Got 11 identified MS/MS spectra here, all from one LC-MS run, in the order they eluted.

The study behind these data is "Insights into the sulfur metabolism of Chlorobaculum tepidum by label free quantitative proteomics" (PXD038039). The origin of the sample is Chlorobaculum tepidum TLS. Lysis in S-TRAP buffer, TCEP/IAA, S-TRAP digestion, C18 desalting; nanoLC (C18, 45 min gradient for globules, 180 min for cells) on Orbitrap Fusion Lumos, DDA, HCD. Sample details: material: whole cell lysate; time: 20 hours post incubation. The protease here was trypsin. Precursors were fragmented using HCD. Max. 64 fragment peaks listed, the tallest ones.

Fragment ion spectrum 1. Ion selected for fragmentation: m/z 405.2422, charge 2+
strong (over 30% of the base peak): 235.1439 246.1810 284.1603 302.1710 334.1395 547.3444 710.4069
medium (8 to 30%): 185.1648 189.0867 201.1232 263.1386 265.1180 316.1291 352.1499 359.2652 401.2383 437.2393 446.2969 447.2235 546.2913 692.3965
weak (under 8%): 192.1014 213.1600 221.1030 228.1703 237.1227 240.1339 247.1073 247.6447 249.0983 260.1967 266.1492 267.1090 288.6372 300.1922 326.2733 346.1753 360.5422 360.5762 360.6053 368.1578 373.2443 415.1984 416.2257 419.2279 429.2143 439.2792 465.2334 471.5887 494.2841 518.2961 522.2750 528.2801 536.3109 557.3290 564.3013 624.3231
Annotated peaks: 246.1810 (y2 +VK), 359.2652 (y3 +L), 446.2969 (y4 +S), 547.3444 (y5 +T), 710.4069 (y6 +Y), 263.1386 (b2 +VY), 564.3013 (b5 +TSL), 228.1703 (y2-H2O), 692.3965 (y6-H2O), 346.1753 (b3-H2O), 546.2913 (b5-H2O), 235.1439 (a2), 536.3109 (a5), 185.1648 (int LV-CO), 189.0867 (int TS), 201.1232 (int SL), 213.1600 (int LV), 237.1227 (int YT-CO), 247.1073 (int YT-H2O), 265.1180 (int YT), 284.1603 (int TSL-H2O), 300.1922 (int SLV), 302.1710 (int TSL), 334.1395 (int YTS-H2O), 352.1499 (int YTS), 401.2383 (int TSLV), 465.2334 (int YTSL)
Leading candidate: VYTSLVK (99%)
Modified residues: none
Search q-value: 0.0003
Source protein: Serine protease (CT1447, Q8KCH4)
Position in protein: 290-296
Observed mass: 808.470 Da

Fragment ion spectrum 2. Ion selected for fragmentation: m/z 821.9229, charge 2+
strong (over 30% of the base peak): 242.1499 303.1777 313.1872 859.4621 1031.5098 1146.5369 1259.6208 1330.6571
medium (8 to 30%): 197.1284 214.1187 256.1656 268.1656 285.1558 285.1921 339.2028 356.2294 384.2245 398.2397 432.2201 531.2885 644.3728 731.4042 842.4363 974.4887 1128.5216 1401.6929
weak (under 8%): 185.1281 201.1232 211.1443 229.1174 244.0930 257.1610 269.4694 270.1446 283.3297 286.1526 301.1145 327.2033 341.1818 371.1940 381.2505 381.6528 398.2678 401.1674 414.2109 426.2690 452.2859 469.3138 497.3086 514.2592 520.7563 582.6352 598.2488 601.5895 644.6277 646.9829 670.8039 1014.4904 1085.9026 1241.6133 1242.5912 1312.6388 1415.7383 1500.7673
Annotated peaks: 303.1777 (y2 +QR), 432.2201 (y3 +E), 531.2885 (y4 +V), 644.3728 (y5 +I), 731.4042 (y6 +S), 859.4621 (y7 +Q), 974.4887 (y8 +D), 1031.5098 (y9 +G), 1146.5369 (y10 +D), 1259.6208 (y11 +L), 1330.6571 (y12 +A), 1401.6929 (y13 +A), 1500.7673 (y14 +V), 242.1499 (b3 +AAV), 313.1872 (b4 +A), 384.2245 (b5 +A), 497.3086 (b6 +L), 286.1526 (y2-NH3), 414.2109 (y3-H2O), 514.2592 (y4-NH3), 842.4363 (y7-NH3), 1014.4904 (y9-NH3), 1128.5216 (y10-H2O), 1241.6133 (y11-H2O), 1242.5912 (y11-NH3), 1312.6388 (y12-H2O), 285.1921 (a4), 356.2294 (a5), 469.3138 (a6), 185.1281 (int AL), 201.1232 (int SI), 229.1174 (int LD), 244.0930 (int DQ), 256.1656 (int AAL), 301.1145 (int GDQ), 371.1940 (int AALD), 401.1674 (int LDGD)
Leading candidate: AAVAALDGDQSIVEQR (99%)
Modified residues: none
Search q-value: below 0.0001
Source protein: Aspartate/prephenate aminotransferase (CT0966, Q8KDS8)
Position in protein: 283-298
Observed mass: 1641.831 Da

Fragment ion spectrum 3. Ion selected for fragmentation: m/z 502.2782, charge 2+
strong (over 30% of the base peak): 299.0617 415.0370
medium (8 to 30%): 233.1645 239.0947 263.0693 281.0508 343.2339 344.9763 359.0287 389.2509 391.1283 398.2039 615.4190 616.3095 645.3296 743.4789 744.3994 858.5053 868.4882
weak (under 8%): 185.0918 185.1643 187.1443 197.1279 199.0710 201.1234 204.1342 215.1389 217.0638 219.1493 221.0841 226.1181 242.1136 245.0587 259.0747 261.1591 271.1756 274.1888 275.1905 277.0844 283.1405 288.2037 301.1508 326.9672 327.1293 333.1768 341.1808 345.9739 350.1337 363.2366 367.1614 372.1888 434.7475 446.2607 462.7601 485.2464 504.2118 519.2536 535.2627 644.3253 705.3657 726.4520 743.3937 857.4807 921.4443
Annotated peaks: 343.2339 (y3 +PVK), 644.3253 (y6 +ADD), 743.3937 (y7 +V), 261.1591 (b2 +FL), 233.1645 (a2)
Leading candidate: FLVADDPVK (90%)
Modified residues: none
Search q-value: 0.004
Source protein: UDP-N-acetylmuramoyl-tripeptide--D-alanyl-D-alanine ligase (murF, Q8KGD0)
Position in protein: 93-101
Observed mass: 1002.542 Da
Probably mixed in: M(ox)DQLITLR, 2+, precursor 503.27. Ions: 263.0693 (b2), 288.2037 (y2), 389.2509 (y3), 391.1283 (b3), 504.2118 (b4), 615.4190 (y5), 743.4789 (y6), 858.5053 (y7)

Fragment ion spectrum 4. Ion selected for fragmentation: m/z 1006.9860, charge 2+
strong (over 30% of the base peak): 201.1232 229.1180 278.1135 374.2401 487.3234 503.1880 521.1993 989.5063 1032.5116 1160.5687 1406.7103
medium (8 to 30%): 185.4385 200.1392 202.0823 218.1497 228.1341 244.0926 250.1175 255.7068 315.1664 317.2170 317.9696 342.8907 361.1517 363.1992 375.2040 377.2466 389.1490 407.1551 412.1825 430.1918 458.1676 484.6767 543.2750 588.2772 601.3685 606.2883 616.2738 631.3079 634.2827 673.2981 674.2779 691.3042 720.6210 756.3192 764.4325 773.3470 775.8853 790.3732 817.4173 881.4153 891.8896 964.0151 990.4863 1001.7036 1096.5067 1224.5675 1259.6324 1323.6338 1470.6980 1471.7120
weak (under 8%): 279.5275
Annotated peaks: 363.1992 (y3 +TSR), 881.4153 (y8), 1096.5067 (y10 +SQ), 1224.5675 (y11 +Q), 1323.6338 (y12 +V), 1470.6980 (y13 +F), 229.1180 (b2 +DL), 430.1918 (b4 +SN), 543.2750 (b5 +I), 817.4173 (y8-CH4SO), 1032.5116 (y10-CH4SO), 1160.5687 (y11-CH4SO), 1259.6324 (y12-CH4SO), 1406.7103 (y13-CH4SO), 412.1825 (b4-H2O), 201.1232 (a2), 1471.7120 (y13 13C)
Leading candidate: DLSNIFVQSQGM(ox)NSLTSR (90%)
Modified residues: oxidation on M12
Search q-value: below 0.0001
Source protein: AcrB/AcrD/AcrF family protein (CT2047, Q8KAV4)
Position in protein: 795-812
Observed mass: 2011.957 Da

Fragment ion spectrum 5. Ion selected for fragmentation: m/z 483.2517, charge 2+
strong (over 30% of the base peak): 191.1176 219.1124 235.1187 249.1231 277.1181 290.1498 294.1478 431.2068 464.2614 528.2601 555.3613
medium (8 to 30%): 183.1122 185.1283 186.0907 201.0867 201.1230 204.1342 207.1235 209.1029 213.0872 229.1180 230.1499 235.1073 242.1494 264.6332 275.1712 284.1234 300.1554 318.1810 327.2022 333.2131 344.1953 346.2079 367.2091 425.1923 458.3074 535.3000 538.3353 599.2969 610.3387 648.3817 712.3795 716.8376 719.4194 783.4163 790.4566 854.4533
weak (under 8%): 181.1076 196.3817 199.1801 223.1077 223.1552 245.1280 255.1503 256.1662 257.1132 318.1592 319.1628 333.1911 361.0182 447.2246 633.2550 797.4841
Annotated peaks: 204.1342 (y2 +GK), 319.1628 (y3 +D), 201.1230 (b2 +TV), 447.2246 (b4 +M(ox)V), 183.1122 (b2-H2O)
Leading candidate: TVM(ox)VSIDGK (90%)
Modified residues: oxidation on M3
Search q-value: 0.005
Source protein: YbaK/aminoacyl-tRNA synthetase-associated domain-containing protein (CT1883, Q8KBA6)
Position in protein: 45-53
Observed mass: 964.489 Da
Probably mixed in: FEVAFAALAPHM(ox)K, 3+, precursor 483.25. Ions: 277.1181 (b2), 294.1478 (y2), 431.2068 (y3), 528.2601 (y4), 599.2969 (y5), 712.3795 (y6), 783.4163 (y7), 854.4533 (y8)

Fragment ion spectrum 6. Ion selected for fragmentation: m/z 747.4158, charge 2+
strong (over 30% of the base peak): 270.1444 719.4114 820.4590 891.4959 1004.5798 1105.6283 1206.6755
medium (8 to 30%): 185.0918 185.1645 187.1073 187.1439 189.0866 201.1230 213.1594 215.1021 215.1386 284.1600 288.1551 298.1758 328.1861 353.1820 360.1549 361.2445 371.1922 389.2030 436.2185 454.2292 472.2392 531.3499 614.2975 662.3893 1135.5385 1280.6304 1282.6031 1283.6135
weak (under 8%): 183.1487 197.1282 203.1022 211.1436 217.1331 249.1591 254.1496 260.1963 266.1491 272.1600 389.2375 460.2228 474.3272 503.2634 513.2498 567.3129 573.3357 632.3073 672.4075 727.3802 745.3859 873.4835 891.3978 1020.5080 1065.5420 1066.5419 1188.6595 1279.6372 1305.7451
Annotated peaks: 260.1963 (y2 +LK), 361.2445 (y3 +T), 474.3272 (y4 +I), 531.3499 (y5 +G), 662.3893 (y6 +M), 719.4114 (y7 +G), 820.4590 (y8 +T), 891.4959 (y9 +A), 1004.5798 (y10 +I), 1105.6283 (y11 +T), 1206.6755 (y12 +T), 1305.7451 (y13 +V), 189.0866 (b2 +TS), 288.1551 (b3 +V), 389.2030 (b4 +T), 1020.5080 (b11), 873.4835 (y9-H2O), 1188.6595 (y12-H2O), 270.1444 (b3-H2O), 371.1922 (b4-H2O), 472.2392 (b5-H2O), 185.0918 (int TT-H2O), 187.1073 (int SV), 187.1439 (int TI-CO), 197.1282 (int TI-H2O), 201.1230 (int VT), 203.1022 (int TT), 215.1386 (int TI), 254.1496 (int GIT-H2O), 272.1600 (int GIT)
Leading candidate: TSVTTIATGMGITLK (99%)
Modified residues: none
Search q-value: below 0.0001
Source protein: NADH dehydrogenase I, 23 kDa subunit (ndhI, Q8KEB8)
Position in protein: 10-24
Observed mass: 1492.817 Da

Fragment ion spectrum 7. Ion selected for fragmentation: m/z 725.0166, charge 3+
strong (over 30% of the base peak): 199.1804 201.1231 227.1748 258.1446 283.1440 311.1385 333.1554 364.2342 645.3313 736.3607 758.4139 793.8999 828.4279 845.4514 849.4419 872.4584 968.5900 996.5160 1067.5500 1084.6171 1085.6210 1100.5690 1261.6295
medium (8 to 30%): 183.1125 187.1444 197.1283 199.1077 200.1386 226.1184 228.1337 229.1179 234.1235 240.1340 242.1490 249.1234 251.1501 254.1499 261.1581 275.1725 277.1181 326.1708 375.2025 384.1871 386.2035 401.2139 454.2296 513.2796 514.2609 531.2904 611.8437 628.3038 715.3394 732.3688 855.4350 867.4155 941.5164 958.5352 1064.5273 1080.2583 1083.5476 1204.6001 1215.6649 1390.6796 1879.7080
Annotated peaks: 401.2139 (y3 +PER), 736.3607 (y6 +SFT), 849.4419 (y7 +I), 996.5160 (y8 +F), 1067.5500 (y9 +A), 1204.6001 (y10 +H), 1261.6295 (y11 +G), 1390.6796 (y12 +E), 793.8999 (y14^2 +PV), 311.1385 (b2 +FY), 384.1871 (y3-NH3), 283.1440 (a2), 326.1708 (int EPV)
Leading candidate: FYFEPVEGHAFISFTPER (99%)
Modified residues: none
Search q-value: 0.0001
Source protein: Isochorismate synthase MenF (menF, Q8KBE9)
Position in protein: 277-294
Observed mass: 2172.028 Da

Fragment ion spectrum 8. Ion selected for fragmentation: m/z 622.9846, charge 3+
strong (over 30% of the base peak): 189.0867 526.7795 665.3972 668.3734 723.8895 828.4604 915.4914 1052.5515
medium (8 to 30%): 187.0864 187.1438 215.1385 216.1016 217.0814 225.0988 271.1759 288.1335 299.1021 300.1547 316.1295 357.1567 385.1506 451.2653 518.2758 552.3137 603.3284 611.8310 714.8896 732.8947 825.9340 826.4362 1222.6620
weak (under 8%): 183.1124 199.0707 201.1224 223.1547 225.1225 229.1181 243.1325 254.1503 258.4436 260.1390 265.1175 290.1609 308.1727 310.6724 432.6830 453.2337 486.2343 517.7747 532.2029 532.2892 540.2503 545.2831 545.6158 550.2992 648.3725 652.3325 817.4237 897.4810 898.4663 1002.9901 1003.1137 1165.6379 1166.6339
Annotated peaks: 451.2653 (y3 +YLR), 552.3137 (y4 +T), 665.3972 (y5 +L), 828.4604 (y6 +Y), 915.4914 (y7 +S), 1052.5515 (y8 +H), 526.7795 (y8^2), 1165.6379 (y9 +I), 1222.6620 (y10 +G), 611.8310 (y10^2), 668.3734 (y11^2 +L), 732.8947 (y12^2 +E), 825.9340 (y13^2 +W), 217.0814 (b2 +DT), 532.2029 (b4 +WE), 271.1759 (y2-NH3), 648.3725 (y5-NH3), 897.4810 (y7-H2O), 898.4663 (y7-NH3), 517.7747 (y8-H2O^2), 723.8895 (y12-H2O^2), 817.4237 (y13-NH3^2), 199.0707 (b2-H2O), 385.1506 (b3-H2O), 189.0867 (a2), 187.1438 (int LT-CO), 215.1385 (int LT), 225.0988 (int HS), 225.1225 (int EL-H2O), 243.1325 (int EL), 260.1390 (int TW-CO), 265.1175 (int TY), 288.1335 (int TW), 300.1547 (int ELG), 308.1727 (int GIH), 316.1295 (int WE), 486.2343 (int WELG), 826.4362 (y13^2 13C), 1166.6339 (y9 13C)
Leading candidate: DTWELGIHSYLTYLR (99%)
Modified residues: none
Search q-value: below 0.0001
Source protein: site-specific DNA-methyltransferase (adenine-specific) (CT1729, Q8KBQ5)
Position in protein: 210-224
Observed mass: 1865.932 Da

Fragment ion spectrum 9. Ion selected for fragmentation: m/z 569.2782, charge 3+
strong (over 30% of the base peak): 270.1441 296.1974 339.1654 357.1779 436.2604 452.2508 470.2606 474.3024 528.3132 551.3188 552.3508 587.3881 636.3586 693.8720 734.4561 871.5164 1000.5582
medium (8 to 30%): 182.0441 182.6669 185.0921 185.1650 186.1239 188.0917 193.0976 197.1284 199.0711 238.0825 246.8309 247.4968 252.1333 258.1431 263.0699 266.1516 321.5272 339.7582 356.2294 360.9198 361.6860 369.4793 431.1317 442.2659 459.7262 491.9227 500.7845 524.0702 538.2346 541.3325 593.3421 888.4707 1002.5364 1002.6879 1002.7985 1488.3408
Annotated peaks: 474.3024 (y4), 587.3881 (y5 +I), 734.4561 (y6 +F), 871.5164 (y7 +H), 436.2604 (y7^2), 1000.5582 (y8 +E), 500.7845 (y8^2), 636.3586 (y11^2 +SAL), 693.8720 (y12^2 +D)
Leading candidate: GDM(ox)DSALEHFISVLR (99%)
Modified residues: oxidation on M3
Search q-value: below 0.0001
Source protein: Thioredoxin (CT1215, Q8KD40)
Position in protein: 215-229
Observed mass: 1704.813 Da

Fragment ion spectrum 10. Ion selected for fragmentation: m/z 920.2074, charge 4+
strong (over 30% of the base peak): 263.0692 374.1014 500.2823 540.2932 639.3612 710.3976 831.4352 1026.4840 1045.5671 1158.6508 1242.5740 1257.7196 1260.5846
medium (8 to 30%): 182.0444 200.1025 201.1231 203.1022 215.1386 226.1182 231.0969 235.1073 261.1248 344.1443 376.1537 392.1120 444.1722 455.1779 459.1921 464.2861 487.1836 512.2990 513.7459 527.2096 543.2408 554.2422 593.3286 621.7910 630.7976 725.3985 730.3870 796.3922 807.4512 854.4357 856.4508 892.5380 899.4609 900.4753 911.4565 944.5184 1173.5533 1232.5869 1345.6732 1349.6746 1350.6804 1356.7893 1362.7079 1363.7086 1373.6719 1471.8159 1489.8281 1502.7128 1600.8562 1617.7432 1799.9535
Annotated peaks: 464.2861 (y4), 593.3286 (y5 +E), 730.3870 (y6 +H), 831.4352 (y7 +T), 944.5184 (y8 +I), 1045.5671 (y9 +T), 1158.6508 (y10 +I), 1257.7196 (y11 +V), 1356.7893 (y12 +V), 1471.8159 (y13 +D), 1600.8562 (y14 +E), 1799.9535 (y16 +AQ), 900.4753 (y16^2), 231.0969 (b2 +TE), 500.2823 (b4 +LR), 725.3985 (b6 +PQ), 854.4357 (b7 +E), 911.4565 (b8 +G), 1026.4840 (b9 +D), 513.7459 (b9^2), 1173.5533 (b10 +F), 1260.5846 (b11 +S), 630.7976 (b11^2), 1373.6719 (b12 +I), 1502.7128 (b13 +E), 1617.7432 (b14 +D), 856.4508 (y15-NH3^2), 1242.5740 (b11-H2O), 621.7910 (b11-H2O^2), 203.1022 (a2), 1232.5869 (a11), 1345.6732 (a12), 200.1025 (int AQ), 201.1231 (int SI), 215.1386 (int IT), 226.1182 (int PQ), 235.1073 (int FS), 261.1248 (int M(ox)I), 263.0692 (int DM(ox)), 344.1443 (int EDV), 374.1014 (int EDM(ox)-H2O), 376.1537 (int DM(ox)I), 392.1120 (int EDM(ox)), 444.1722 (int AQED), 527.2096 (int PQEGD)
Leading candidate: TELRPQEGDFSIEDM(ox)IAQEDVVITITHEGFIK via the M+1 peak (90%)
Modified residues: oxidation on M15
Observed mass: 3676.800 Da (M+1 peak)

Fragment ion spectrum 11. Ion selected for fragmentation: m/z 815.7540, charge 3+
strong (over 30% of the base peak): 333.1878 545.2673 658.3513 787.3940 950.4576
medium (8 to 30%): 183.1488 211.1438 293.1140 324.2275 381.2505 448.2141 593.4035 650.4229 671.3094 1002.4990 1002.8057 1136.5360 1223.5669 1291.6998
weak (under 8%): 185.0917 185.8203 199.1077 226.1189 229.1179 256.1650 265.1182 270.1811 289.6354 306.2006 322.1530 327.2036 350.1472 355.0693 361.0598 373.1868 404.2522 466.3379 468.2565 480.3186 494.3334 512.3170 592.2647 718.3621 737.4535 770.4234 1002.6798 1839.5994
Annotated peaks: 333.1878 (y3 +GTR), 448.2141 (y4 +D), 545.2673 (y5 +P), 658.3513 (y6 +L), 787.3940 (y7 +E), 950.4576 (y8 +Y), 1136.5360 (y9 +W), 1223.5669 (y10 +S), 256.1650 (b3 +VGV), 1291.6998 (b13-H2O), 183.1488 (int PI-CO), 211.1438 (int PI), 229.1179 (int VE), 265.1182 (int YE-CO), 270.1811 (int GLV), 293.1140 (int YE), 322.1530 (int WY-CO), 324.2275 (int PIL), 350.1472 (int WY), 381.2505 (int PILG), 494.3334 (int PILGL), 593.4035 (int PILGLV)
Leading candidate: VGVPILGLVENMSWYELPDGTR (90%)
Modified residues: none
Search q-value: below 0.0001
Source protein: Iron-sulfur cluster carrier protein (CT1785, Q8KBK2)
Position in protein: 280-301
Observed mass: 2444.240 Da